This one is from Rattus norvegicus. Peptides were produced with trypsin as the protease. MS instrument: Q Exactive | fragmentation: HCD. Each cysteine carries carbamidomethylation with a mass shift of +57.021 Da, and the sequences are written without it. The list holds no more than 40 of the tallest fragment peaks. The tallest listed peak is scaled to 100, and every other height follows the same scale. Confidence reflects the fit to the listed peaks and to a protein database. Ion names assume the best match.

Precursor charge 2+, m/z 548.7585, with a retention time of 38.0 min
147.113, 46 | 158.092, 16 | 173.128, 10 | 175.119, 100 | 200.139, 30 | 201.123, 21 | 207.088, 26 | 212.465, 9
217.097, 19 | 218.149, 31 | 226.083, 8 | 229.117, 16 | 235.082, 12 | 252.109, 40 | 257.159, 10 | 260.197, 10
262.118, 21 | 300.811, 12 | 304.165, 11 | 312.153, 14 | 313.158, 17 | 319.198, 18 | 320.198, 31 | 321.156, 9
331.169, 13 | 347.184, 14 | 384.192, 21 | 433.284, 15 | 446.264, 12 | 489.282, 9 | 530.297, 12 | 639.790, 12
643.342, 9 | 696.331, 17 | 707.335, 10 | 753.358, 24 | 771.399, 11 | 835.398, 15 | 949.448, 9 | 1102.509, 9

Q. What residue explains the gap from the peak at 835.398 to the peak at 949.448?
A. The two peaks differ by 114.050; this matches asparagine (N), residue mass 114.043.

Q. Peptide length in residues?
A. It has 9 residues.

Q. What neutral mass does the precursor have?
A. Mass (neutral) 1095.502 Da, computed as (m/z − 1.00728) × 2.

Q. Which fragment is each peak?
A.
| m/z | ion |
|---|---|
| 147.11 | y(1) +K |
| 260.20 | y(2) +L |
| 446.26 | y(4) +EG |
| 707.34 | y(6) +NM[+15.9949] |
| 835.40 | y(7) +Q |
| 949.45 | y(8) +N |
| 262.12 | b(2) +FN |
| 643.34 | y(6)-64 |
| 771.40 | y(7)-64 |

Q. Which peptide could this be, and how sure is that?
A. FNQNM[+15.9949]EGLK
How sure: secure
Other candidates: nothing close

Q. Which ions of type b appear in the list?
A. b2.

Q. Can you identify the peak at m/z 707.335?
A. m/z 707.335 is identified as y(6), representing the last 6 residues (NMEGLK), charge 1+.

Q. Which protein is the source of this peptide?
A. Apolipoprotein A-IV (Apoa4, P02651), residues 190 to 198.

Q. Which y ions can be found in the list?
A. y1, y2, y4, y6, y7 and y8.